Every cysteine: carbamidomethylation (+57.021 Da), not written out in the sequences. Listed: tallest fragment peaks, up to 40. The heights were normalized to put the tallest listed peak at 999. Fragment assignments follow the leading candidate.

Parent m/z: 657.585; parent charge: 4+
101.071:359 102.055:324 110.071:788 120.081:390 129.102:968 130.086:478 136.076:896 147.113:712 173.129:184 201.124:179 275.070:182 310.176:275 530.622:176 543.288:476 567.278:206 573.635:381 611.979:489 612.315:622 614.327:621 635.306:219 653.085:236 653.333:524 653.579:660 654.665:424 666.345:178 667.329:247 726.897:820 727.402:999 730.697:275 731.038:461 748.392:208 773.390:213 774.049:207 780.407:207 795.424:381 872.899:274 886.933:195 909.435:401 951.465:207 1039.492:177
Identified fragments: 727.402 is b7 | 129.102 is y1-H2O | 136.076 is immonium Y | 726.897 is b13++ | 110.071 is immonium H | 147.113 is y1 | 653.579 is p-NH3++++ isotope | 612.315 is b16+++ isotope | 614.327 is b6 | 653.333 is p-NH3++++ | 611.979 is b16+++ | 130.086 is y1-NH3 | 543.288 is b5 | 731.038 is b19+++ isotope | 654.665 is b17+++ | 909.435 is y7 | 795.424 is b14++ | 573.635 is b15+++ | 101.071 is immonium Q | 102.055 is immonium E | 730.697 is b19+++ | 310.176 is y2 | 653.085 is p-H2O++++ | 773.390 is b20+++ | 567.278 is y4 | 886.933 is y14++ | 666.345 is y5 | 530.622 is b14+++
Top candidate: SRLADALQELRAQHEDQVEQYK
P(correct): 99%
Modified residues: none
Calculated monoisotopic mass: 2626.3099 Da
Intensity explained: 83%
Neutral mass: 2626.311 Da
Residues the ladder does not order: S1-D5, E9-Q13

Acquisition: The analysed material came from Homo sapiens. Sample details: method: Q Exactive, LC-MS/MS. The data were collected using HCD fragmentation.